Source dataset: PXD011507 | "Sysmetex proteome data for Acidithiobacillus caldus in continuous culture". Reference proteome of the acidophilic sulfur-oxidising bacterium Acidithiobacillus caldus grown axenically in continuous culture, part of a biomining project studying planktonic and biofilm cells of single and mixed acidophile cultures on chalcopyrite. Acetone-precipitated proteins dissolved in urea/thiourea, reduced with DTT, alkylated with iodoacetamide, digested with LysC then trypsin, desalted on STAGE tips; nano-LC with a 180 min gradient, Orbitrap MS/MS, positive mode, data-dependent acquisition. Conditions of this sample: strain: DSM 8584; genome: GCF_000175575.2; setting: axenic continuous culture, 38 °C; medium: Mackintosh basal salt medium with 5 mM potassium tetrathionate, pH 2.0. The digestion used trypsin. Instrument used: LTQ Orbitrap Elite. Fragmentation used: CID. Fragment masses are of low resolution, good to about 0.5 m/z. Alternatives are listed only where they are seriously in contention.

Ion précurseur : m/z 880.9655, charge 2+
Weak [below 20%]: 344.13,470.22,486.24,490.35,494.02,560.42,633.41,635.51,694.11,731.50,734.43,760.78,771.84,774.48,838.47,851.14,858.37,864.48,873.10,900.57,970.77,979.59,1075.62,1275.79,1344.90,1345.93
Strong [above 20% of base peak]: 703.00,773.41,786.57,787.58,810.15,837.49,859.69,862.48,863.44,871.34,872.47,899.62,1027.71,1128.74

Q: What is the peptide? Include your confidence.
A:
1. [Carbamyl]-VVDEFTGALPESAVRK (strong, 90%)

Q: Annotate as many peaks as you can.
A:
- 560.42: y5
- 786.57: y7
- 899.62: y8
- 970.77: y9
- 1027.71: y10
- 1128.74: y11
- 1275.79: y12
- 703.00: y13++
- 760.78: y14++
- 810.15: y15++
- 486.24: b4
- 633.41: b5
- 734.43: b6
- 862.48: b8
- 694.11: y13-H2O++
- 773.41: b7-H2O
- 774.48: b7-H2O 13C
- 787.58: y7 13C
- 900.57: y8 13C

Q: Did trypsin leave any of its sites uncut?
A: Cleavage did not occur after R15; the total is 1.

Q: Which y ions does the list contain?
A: y5, y7, y8, y9, y10, y11, y12, y13, y14 and y15.